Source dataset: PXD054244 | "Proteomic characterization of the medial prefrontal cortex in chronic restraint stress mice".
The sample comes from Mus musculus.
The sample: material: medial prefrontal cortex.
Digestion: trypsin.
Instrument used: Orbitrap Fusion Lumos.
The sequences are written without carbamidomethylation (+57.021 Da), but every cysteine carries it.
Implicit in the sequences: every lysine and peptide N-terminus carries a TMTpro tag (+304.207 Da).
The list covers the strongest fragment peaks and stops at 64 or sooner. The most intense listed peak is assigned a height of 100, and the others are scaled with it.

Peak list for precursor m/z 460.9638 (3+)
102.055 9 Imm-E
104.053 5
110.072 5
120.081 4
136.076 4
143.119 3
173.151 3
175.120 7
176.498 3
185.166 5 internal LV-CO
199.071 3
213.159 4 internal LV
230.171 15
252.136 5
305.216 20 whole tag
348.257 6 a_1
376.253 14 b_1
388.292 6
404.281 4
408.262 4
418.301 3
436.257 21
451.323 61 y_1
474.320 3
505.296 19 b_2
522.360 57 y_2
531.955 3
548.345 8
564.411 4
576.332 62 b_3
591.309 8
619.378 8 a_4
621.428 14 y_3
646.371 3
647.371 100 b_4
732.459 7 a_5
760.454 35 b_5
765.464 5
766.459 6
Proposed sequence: AEAALVAK
Estimated probability: 99%
Elemental formula: C50[13C]14H111N11[15N]4O17
Theoretical neutral mass: 1379.8633 Da
Mass error: +4.5 ppm
Backbone bonds with an ion: 7 of 7
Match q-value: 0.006
Taxon: Mus musculus
Order not shown by the fragments: none